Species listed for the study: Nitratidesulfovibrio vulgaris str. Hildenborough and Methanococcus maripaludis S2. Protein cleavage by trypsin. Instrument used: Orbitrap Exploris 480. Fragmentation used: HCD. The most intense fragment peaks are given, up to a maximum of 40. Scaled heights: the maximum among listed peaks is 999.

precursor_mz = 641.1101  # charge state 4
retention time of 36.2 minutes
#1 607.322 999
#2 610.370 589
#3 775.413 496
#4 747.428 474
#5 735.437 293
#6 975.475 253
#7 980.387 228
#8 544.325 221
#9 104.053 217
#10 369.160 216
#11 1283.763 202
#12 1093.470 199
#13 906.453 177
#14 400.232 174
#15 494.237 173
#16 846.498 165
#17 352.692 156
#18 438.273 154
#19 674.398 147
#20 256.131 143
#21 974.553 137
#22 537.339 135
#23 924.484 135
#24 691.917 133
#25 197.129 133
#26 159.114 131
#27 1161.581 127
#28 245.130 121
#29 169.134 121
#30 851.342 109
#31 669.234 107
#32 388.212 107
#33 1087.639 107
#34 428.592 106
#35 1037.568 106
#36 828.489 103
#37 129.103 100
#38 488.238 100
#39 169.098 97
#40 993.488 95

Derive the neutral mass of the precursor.
Multiplying (m/z − 1.00728) by 4 gives a neutral mass of 2560.411 Da.

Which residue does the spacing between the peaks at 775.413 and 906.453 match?
The gap is 131.040, which matches methionine (M), residue mass 131.040.

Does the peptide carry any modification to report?
No modification to report.

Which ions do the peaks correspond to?
| m/z | ion |
|---|---|
| 400.232 | y4 |
| 610.370 | y6 |
| 747.428 | y7 |
| 846.498 | y8 |
| 974.553 | y9 |
| 1087.639 | y10 |
| 544.325 | y10++ |
| 1283.763 | y12 |
| 428.592 | y12+++ |
| 691.917 | y13++ |
| 735.437 | y14++ |
| 828.489 | y16++ |
| 494.237 | b5 |
| 607.322 | b6 |
| 352.692 | b7++ |
| 775.413 | b8 |
| 388.212 | b8++ |
| 906.453 | b9 |
| 993.488 | b10 |
| 975.475 | b10-H2O |
| 488.238 | b10-H2O++ |
| 1161.581 | b12-H2O |
| 169.098 | internal PA |
| 169.134 | internal VP-CO |
| 197.129 | internal VP |
| 438.273 | internal PVLQ |
| 537.339 | internal PVLQV |
| 674.398 | internal PVLQVH |
| 104.053 | imm. M |

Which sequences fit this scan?
HGEGLLPAMSVSVPVLQVHPLPAGR (99%)

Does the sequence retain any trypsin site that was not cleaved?
There are none.